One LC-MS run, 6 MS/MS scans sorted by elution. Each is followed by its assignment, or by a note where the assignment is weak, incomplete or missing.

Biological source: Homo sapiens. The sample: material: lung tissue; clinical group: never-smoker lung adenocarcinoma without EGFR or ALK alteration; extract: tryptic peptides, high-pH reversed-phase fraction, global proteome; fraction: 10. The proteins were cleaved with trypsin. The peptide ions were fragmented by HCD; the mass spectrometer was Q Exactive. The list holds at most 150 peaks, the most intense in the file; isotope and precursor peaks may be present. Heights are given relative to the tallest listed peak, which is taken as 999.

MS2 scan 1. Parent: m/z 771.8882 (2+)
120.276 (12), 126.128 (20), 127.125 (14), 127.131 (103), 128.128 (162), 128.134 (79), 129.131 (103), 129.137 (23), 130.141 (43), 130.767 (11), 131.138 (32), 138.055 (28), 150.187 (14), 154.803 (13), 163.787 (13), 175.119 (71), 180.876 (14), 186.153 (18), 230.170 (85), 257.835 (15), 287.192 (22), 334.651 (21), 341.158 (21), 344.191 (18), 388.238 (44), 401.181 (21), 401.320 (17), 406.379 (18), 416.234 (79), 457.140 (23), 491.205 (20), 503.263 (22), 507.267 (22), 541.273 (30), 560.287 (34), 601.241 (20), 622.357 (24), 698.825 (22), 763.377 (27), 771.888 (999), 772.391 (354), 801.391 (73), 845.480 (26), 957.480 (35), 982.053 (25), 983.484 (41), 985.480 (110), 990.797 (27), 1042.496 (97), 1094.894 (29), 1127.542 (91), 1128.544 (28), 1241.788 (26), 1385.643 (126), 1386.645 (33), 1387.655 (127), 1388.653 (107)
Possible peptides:
1. (+229.16)-GESGPSGP(+15.99)AGPTGAR | leaning
Fragment ions: 126.128 reporter, 127.125 reporter, 127.131 reporter, 128.128 reporter, 128.134 reporter, 129.131 reporter, 129.137 reporter, 130.141 reporter, 131.138 reporter, 175.119 y1, 230.170 whole tag, 287.192 b1, 388.238 a2, 416.234 b2, 503.263 b3, 541.273 y6-NH3, 560.287 b4, 763.377 parent-NH3++, 771.888 parent++, 772.391 parent++ 13C, 801.391 b7, 957.480 a9, 983.484 y11, 985.480 b9, 1042.496 b10, 1127.542 y13, 1128.544 y13 13C

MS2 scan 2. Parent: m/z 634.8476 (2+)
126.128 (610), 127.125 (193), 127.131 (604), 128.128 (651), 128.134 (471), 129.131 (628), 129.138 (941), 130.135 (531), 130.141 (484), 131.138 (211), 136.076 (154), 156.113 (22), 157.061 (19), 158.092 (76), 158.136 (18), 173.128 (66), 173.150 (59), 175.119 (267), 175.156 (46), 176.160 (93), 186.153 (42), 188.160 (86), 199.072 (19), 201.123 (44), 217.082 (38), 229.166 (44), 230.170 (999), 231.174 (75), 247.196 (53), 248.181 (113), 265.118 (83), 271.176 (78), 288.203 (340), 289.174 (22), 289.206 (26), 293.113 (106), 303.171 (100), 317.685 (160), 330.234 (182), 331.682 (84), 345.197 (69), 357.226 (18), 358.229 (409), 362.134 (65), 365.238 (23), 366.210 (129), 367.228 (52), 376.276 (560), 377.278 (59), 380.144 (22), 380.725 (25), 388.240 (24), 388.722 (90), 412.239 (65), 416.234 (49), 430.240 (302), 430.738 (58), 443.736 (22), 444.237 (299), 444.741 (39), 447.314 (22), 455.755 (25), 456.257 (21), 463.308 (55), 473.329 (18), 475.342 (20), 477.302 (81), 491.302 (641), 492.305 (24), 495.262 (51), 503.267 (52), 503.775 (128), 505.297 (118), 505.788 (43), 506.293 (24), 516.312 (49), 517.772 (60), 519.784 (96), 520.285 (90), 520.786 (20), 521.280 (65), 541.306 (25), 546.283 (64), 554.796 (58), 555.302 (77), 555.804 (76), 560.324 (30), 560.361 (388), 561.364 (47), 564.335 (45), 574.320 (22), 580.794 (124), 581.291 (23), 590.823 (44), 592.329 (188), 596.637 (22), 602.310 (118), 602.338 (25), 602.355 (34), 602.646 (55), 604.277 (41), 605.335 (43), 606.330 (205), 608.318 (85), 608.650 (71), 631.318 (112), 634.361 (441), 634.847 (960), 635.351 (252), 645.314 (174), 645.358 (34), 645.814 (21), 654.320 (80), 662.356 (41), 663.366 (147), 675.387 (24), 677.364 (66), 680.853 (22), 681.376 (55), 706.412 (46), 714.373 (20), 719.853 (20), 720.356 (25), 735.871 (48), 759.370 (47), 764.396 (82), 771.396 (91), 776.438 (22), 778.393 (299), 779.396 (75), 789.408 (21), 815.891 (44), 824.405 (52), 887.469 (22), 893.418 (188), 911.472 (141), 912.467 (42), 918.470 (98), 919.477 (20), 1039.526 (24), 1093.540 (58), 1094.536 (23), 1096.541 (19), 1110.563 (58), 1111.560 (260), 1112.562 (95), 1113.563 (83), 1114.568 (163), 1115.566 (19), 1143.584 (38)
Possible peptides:
1. (+229.16)-QFSAN(+0.98)DK(+229.16) | confident
From protein: Phosphoglucomutase-1 (PGM1, P36871); Residues: 458-464; Order taken from the database: none
Fragment ions: 126.128 reporter, 127.125 reporter, 127.131 reporter, 128.128 reporter, 128.134 reporter, 129.131 reporter, 129.138 reporter, 130.135 reporter, 130.141 reporter, 131.138 reporter, 230.170 whole tag, 231.174 whole tag 13C, 330.234 a1, 358.229 b1, 376.276 y1, 377.278 y1 13C, 477.302 a2, 491.302 y2, 492.305 y2 13C, 505.297 b2, 564.335 a3, 574.320 b3-H2O, 592.329 b3, 606.330 y3, 634.847 parent++, 635.351 parent++ 13C, 645.358 b4-H2O, 663.366 b4, 677.364 y4, 764.396 y5, 778.393 b5, 779.396 b5 13C, 893.418 b6, 911.472 y6

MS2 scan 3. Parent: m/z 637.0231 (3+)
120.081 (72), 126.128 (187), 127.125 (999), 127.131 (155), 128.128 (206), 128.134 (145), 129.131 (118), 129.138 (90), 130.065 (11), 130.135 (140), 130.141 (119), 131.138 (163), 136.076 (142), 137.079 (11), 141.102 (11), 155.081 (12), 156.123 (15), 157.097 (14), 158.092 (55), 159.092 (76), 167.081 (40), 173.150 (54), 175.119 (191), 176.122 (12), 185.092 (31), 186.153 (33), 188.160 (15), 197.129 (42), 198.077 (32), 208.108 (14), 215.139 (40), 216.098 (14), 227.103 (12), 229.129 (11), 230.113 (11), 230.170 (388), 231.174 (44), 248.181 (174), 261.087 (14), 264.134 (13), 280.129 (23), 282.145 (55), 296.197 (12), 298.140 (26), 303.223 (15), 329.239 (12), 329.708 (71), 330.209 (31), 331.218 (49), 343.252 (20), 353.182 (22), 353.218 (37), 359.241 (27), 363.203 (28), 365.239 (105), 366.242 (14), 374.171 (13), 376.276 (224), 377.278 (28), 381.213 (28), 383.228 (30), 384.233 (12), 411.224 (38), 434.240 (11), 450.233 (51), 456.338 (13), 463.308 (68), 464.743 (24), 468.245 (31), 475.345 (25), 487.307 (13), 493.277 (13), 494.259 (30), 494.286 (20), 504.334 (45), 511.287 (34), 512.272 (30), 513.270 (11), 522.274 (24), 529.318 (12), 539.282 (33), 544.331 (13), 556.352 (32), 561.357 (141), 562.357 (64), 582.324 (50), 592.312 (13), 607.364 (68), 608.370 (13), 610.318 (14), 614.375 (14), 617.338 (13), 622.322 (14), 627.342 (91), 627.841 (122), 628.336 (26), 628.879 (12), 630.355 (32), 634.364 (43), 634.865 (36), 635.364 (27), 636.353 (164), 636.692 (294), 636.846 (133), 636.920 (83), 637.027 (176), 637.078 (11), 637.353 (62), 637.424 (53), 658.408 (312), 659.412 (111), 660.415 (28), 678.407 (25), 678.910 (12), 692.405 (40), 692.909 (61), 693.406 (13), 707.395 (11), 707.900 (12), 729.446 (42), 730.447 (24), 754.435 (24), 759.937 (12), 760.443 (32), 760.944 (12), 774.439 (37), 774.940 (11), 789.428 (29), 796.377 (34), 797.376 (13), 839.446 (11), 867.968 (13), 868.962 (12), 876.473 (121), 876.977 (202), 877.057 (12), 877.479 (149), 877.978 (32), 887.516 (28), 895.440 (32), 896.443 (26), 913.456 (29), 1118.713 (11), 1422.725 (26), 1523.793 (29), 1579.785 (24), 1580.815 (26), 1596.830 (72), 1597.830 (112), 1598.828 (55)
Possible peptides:
1. (+229.16)-TYLFK(+229.16)GSQYWR selected as M+2 | tentative
Fragment ions: 120.081 immonium F, 126.128 reporter, 127.125 reporter, 127.131 reporter, 128.128 reporter, 128.134 reporter, 129.131 reporter, 129.138 reporter, 130.135 reporter, 130.141 reporter, 131.138 reporter, 136.076 immonium Y, 137.079 immonium Y 13C, 158.092 y1-NH3, 159.092 immonium W, 175.119 y1, 176.122 y1 13C, 230.170 whole tag, 231.174 whole tag 13C, 303.223 a1, 331.218 b1, 434.240 y8+++, 494.286 b2, 556.352 b5++, 607.364 b3, 608.370 b3 13C, 630.355 parent-H2O+++, 692.405 b8++, 692.909 b8++ 13C, 693.406 b8++ 13C2, 707.395 y9++, 707.900 y9++ 13C, 754.435 b4, 796.377 y6, 797.376 y6 13C

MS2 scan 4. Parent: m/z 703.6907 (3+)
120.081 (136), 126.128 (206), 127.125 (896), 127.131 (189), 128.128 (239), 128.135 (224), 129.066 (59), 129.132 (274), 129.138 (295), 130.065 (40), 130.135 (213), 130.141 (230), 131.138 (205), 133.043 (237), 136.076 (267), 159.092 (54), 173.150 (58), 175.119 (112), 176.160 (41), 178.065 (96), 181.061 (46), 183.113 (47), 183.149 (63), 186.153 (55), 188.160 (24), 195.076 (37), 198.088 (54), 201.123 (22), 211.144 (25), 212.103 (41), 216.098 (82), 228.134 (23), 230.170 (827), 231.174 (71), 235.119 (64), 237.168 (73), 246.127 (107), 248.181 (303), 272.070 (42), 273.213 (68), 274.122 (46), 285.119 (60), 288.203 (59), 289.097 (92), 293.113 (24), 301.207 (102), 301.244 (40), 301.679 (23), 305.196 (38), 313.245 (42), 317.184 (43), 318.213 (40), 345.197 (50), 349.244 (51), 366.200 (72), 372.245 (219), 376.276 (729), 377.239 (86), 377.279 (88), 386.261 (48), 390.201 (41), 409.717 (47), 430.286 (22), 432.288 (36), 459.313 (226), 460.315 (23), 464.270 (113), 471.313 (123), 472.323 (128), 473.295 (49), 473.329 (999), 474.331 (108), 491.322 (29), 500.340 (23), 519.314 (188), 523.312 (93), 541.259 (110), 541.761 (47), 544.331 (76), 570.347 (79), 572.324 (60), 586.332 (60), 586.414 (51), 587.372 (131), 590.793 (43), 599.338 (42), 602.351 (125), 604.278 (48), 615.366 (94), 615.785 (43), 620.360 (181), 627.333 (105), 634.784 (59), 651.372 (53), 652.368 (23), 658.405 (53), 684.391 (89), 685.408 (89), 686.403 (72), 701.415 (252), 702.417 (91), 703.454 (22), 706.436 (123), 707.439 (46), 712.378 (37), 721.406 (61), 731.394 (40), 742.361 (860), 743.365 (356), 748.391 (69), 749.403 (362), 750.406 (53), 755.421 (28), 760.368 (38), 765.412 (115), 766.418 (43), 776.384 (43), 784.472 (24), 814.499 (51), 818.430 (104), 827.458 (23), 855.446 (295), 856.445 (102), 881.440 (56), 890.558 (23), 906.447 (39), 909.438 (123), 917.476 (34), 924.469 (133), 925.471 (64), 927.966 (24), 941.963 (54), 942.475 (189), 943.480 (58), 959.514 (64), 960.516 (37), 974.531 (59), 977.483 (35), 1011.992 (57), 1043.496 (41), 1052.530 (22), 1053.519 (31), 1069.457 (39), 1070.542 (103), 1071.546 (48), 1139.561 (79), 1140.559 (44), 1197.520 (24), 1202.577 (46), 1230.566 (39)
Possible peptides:
1. (+229.16)-FSYDLSQC(+57.02)INQM(+15.99)K(+229.16) selected as M+1 | confident
From protein: Golgi membrane protein 1 (GOLM1, Q8NBJ4); Residues: 152-164; Order taken from the database: none
Fragment ions: 120.081 immonium F, 126.128 reporter, 127.125 reporter, 127.131 reporter, 128.128 reporter, 128.135 reporter, 129.132 reporter, 129.138 reporter, 130.135 reporter, 130.141 reporter, 131.138 reporter, 133.043 immonium C(cam), 136.076 immonium Y, 230.170 whole tag, 231.174 whole tag 13C, 349.244 a1, 376.276 y1, 377.239 b1, 377.279 y1 13C, 459.313 y2-CH4SO, 460.315 y2-CH4SO 13C, 464.270 b2, 523.312 y2, 587.372 y3-CH4SO, 599.338 a3, 627.333 b3, 651.372 y3, 701.415 y4-CH4SO, 702.417 y4-CH4SO 13C, 742.361 b4, 743.365 b4 13C, 748.391 y4-NH3, 765.412 y4, 766.418 y4 13C, 814.499 y5-CH4SO, 855.446 b5, 856.445 b5 13C, 924.469 b6-H2O, 925.471 b6-H2O 13C, 942.475 b6, 943.480 b6 13C, 974.531 y6-CH4SO, 1052.530 b7-H2O, 1070.542 b7, 1071.546 b7 13C, 1202.577 a8, 1230.566 b8

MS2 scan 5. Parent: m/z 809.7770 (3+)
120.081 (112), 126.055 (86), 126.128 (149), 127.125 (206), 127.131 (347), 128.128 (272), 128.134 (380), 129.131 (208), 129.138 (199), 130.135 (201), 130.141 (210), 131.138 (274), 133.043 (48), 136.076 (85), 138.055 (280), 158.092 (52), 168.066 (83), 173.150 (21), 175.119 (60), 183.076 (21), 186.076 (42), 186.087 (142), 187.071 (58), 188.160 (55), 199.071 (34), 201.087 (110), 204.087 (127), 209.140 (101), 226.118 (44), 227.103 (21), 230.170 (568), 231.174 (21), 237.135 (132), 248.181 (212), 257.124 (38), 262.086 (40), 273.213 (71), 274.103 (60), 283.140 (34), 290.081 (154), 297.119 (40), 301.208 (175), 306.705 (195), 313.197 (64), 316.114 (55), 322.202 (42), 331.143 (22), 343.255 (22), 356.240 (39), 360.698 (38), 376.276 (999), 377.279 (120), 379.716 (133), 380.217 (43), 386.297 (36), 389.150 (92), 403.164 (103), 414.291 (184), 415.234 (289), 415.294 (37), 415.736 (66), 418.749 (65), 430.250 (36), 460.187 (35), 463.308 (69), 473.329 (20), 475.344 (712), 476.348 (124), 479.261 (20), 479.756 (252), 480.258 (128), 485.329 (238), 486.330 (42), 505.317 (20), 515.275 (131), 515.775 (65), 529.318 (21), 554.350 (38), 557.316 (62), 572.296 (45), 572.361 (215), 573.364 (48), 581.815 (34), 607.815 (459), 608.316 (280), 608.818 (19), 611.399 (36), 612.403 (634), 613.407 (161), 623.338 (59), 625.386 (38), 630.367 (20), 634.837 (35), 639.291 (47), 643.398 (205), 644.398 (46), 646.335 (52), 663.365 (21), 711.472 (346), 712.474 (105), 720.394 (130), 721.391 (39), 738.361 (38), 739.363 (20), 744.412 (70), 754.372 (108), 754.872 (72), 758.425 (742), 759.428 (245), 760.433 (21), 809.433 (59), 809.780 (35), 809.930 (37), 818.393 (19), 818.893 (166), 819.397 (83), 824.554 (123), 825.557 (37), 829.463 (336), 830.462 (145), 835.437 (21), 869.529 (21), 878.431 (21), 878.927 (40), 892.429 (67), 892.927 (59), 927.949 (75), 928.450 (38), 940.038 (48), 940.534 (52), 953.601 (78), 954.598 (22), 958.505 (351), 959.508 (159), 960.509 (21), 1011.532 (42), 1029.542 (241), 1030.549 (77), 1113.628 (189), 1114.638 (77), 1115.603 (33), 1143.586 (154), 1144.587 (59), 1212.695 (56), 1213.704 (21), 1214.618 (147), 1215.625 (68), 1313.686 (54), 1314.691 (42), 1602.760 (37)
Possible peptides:
1. (+229.16)-ALASADAEANAVC(+57.02)EIVHVK(+229.16) selected as M+1 | confident
From protein: Rho guanine nucleotide exchange factor TIAM1 (TIAM1, Q13009); Residues: 1344-1362; Order taken from the database: none
Fragment ions: 126.128 reporter, 127.125 reporter, 127.131 reporter, 128.128 reporter, 128.134 reporter, 129.131 reporter, 129.138 reporter, 130.135 reporter, 130.141 reporter, 131.138 reporter, 133.043 immonium C(cam), 158.092 internal-AN-CO, 183.076 internal-AE-H2O, 186.087 internal-AN, 187.071 internal-AD, 201.087 internal-AE, 209.140 internal-VH-CO, 230.170 whole tag, 231.174 whole tag 13C, 237.135 internal-VH, 257.124 internal-ANA, 262.086 internal-C(+57.02)E-CO, 273.213 a1, 274.103 internal-SAD, 290.081 internal-C(+57.02)E, 301.208 b1, 306.705 y3++, 316.114 internal-DAE, 331.143 internal-AVC(+57.02), 356.240 y4++, 376.276 y1, 377.279 y1 13C, 386.297 a2, 389.150 internal-VC(+57.02)E, 403.164 internal-C(+57.02)EI, 414.291 b2, 415.294 b2 13C, 460.187 internal-AVC(+57.02)E, 475.344 y2, 476.348 y2 13C, 479.261 internal-EIVH, 485.329 b3, 486.330 b3 13C, 554.350 b4-H2O, 557.316 y7++, 572.361 b4, 573.364 b4 13C, 612.403 y3, 613.407 y3 13C, 625.386 b5-H2O, 643.398 b5, 644.398 b5 13C, 711.472 y4, 712.474 y4 13C, 758.425 b6, 759.428 b6 13C, 760.433 b6 13C2, 824.554 y5, 825.557 y5 13C, 829.463 b7, 830.462 b7 13C, 953.601 y6, 954.598 y6 13C, 958.505 b8, 959.508 b8 13C, 960.509 b8 13C2, 1011.532 b9-H2O, 1029.542 b9, 1030.549 b9 13C, 1113.628 y7, 1114.638 y7 13C, 1143.586 b10, 1144.587 b10 13C, 1212.695 y8, 1213.704 y8 13C, 1214.618 b11, 1215.625 b11 13C, 1313.686 b12, 1314.691 b12 13C, 1602.760 b14

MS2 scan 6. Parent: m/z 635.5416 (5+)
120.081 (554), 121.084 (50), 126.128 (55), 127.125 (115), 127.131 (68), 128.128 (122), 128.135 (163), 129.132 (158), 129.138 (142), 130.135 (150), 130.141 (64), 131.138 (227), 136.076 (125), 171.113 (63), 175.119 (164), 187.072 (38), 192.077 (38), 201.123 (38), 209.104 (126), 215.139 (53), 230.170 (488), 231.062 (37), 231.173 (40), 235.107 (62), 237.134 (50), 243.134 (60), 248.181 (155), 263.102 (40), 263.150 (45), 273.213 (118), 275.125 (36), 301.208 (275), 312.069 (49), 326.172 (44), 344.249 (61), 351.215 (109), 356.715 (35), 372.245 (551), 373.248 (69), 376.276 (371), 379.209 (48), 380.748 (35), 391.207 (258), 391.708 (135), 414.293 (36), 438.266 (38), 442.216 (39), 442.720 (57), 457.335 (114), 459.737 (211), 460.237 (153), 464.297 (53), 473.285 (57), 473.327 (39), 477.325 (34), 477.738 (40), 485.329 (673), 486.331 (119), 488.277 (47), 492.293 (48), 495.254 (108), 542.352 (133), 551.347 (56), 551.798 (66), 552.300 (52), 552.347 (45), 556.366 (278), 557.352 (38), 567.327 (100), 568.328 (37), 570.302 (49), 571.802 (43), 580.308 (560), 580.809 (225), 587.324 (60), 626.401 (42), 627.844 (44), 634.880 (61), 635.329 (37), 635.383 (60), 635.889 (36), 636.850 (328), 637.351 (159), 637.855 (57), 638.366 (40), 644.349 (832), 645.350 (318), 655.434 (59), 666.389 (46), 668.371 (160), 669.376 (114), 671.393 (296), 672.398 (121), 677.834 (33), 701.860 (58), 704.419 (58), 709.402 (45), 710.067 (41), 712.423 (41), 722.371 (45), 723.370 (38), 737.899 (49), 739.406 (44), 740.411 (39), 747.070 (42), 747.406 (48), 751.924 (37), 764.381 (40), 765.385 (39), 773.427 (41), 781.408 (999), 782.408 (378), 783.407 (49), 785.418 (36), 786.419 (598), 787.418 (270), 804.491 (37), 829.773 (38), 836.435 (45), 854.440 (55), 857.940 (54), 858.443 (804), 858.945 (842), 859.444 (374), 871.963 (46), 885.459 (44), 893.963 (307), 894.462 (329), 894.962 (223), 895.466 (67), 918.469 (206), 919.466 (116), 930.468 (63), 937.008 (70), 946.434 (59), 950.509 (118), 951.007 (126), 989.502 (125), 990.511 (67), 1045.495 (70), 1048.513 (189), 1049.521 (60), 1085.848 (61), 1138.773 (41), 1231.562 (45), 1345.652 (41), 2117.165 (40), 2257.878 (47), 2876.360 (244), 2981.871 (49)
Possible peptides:
1. (+229.16)-AALADDFDTPRVVDAILGLAHHGNGQLR selected as M+2 | confident
From protein: Probable cysteine--tRNA ligase, mitochondrial (CARS2, Q9HA77); Residues: 408-435; Order taken from the database: T9-R11, V12-D14, G25-L27
Fragment ions: 120.081 immonium F, 121.084 immonium F 13C, 126.128 reporter, 127.125 reporter, 127.131 reporter, 128.128 reporter, 128.135 reporter, 129.132 reporter, 129.138 reporter, 130.135 reporter, 130.141 reporter, 131.138 reporter, 171.113 internal-LG, 175.119 y1, 187.072 internal-AD, 209.104 internal-AH, 230.170 whole tag, 231.062 internal-DD, 231.173 whole tag 13C, 235.107 internal-DF-CO, 263.102 internal-DF, 273.213 a1, 275.125 internal-HH, 301.208 b1, 344.249 a2, 372.245 b2, 373.248 b2 13C, 379.209 internal-GLAH, 391.207 y7++, 391.708 y7++ 13C, 457.335 a3, 459.737 y8++, 460.237 y8++ 13C, 473.285 y4, 485.329 b3, 486.331 b3 13C, 495.254 y9++, 551.798 y10++, 552.300 y10++ 13C, 556.366 b4, 567.327 internal-PRVVD, 568.328 internal-PRVVD 13C, 570.302 y5-NH3, 580.308 y11++, 580.809 y11++ 13C, 587.324 y5, 638.366 internal-PRVVDA, 644.349 y6, 645.350 y6 13C, 671.393 b5, 672.398 b5 13C, 701.860 b11++, 747.070 y21+++, 747.406 y21+++ 13C, 764.381 y7-NH3, 765.385 y7-NH3 13C, 781.408 y7, 782.408 y7 13C, 783.407 y7 13C2, 786.419 b6, 787.418 b6 13C, 858.443 b14++, 858.945 b14++ 13C, 859.444 b14++ 13C2, 893.963 b15++, 894.462 b15++ 13C, 894.962 b15++ 13C2, 895.466 b15++ 13C3, 918.469 y8, 919.466 y8 13C, 950.509 b16++, 951.007 b16++ 13C, 989.502 y9, 990.511 y9 13C, 1048.513 b8, 1049.521 b8 13C